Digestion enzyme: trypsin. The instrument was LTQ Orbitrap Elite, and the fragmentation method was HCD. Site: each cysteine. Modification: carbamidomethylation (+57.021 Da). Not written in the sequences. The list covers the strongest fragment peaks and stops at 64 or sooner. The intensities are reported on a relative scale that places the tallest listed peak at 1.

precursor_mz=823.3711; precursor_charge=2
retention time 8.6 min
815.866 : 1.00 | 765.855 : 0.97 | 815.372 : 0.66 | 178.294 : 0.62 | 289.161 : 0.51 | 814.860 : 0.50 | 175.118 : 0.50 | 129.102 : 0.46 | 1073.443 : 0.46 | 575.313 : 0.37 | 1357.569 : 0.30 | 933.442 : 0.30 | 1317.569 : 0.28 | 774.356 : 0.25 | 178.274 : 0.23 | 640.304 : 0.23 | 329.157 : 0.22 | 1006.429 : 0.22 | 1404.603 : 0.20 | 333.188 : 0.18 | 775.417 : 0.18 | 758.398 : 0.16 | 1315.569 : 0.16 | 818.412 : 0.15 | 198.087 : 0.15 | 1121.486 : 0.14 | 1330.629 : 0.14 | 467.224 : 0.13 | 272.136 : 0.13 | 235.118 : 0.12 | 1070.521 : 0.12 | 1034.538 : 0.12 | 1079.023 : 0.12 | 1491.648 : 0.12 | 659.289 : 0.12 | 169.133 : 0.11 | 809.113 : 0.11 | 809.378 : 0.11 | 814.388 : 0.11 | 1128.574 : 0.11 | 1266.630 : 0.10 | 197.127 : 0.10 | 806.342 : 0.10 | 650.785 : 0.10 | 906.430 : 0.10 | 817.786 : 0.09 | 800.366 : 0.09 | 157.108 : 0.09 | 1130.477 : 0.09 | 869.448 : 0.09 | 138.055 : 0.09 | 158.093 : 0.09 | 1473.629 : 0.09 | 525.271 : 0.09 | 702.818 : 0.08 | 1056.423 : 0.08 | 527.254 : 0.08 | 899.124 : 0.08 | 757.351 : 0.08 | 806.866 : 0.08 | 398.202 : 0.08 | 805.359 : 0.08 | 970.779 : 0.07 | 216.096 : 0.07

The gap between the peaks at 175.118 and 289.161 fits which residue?
Measured gap 114.043 versus residue mass 114.043: a match to asparagine (N).

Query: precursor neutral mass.
1644.728 Da, i.e. (m/z − 1.00728) × 2.

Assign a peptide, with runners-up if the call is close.
DGRPVN[+0.9840]SNCEINNR
Estimated probability: 0.90
Other contenders: DGRPVNSNCEIN[+0.9840]NR 0.05
Same sequence; the site is what is uncertain.

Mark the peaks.
765.855: y13^2, 289.161: y2, 814.860: p-17^2, 175.118: y1, 1357.569: b12, 1317.569: y11, 640.304: b6, 329.157: b3, 1006.429: y8, 1121.486: y9, 272.136: y2-17, 659.289: y11^2, 650.785: y11-17^2, 157.108: y1-18, 158.093: y1-17, 525.271: b5, 757.351: y13-17^2, 805.359: y6

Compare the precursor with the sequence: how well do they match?
The calculated value is m/z 823.3710, and the resulting error is +0.1 ppm.

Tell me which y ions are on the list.
y1, y2, y6, y8, y9, y11 and y13.

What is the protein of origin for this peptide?
Pericentriolar material 1 protein (Pcm1, Q9R0L6), residues 579 to 592.

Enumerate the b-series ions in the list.
b3, b5, b6 and b12.